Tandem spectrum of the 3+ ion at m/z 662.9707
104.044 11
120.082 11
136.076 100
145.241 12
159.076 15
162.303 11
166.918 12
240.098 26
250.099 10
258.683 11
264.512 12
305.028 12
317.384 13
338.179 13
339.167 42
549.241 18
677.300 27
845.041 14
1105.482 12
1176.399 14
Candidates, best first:
1. QQVLYYTGNNEQNEMR, probability 60%
Marked peaks: 136.08 (imm. Y), 159.08 (TG internal), 240.10 (b2-17), 338.18 (b3-18), 339.17 (b3-17), 549.24 (y4), 677.30 (y5)

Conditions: The sample analysed here came from Bacillus subtilis subsp. subtilis str. 168. Sample details: strain: 168. The protease here was trypsin. Note that the instrument was Q Exactive.